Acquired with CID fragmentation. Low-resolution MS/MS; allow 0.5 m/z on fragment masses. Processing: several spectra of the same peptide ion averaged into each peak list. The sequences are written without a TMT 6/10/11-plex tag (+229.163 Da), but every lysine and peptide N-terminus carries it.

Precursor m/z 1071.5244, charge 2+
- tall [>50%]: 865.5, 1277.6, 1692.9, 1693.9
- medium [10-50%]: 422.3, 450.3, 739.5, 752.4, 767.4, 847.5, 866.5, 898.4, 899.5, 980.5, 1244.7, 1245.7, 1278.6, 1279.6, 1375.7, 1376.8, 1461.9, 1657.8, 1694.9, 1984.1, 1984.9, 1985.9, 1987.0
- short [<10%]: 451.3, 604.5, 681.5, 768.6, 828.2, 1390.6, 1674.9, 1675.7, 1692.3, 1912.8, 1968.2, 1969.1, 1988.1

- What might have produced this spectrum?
  GYPGYMYTDLATIYER (99%)

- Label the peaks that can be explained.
  a2 (422.3), b2 (450.3), b2 13C (451.3), b4 (604.5), y5 (681.5), a5 (739.5), y6 (752.4), b5 (767.4), b5 13C (768.6), y7-H2O (847.5), y7 (865.5), y7 13C (866.5), b6 (898.4), b6 13C (899.5), y8 (980.5), y10 (1244.7), y10 13C (1245.7), b9 (1277.6), b9 13C (1278.6), y11 (1375.7), y11 13C (1376.8), b10 (1390.6), b11 (1461.9), b13-H2O (1657.8), y14-H2O (1674.9), b13 or y14-NH3 (1675.7), y14 (1692.9), y14 13C (1693.9)

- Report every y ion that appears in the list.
  y5, y6, y7, y8, y10, y11 and y14.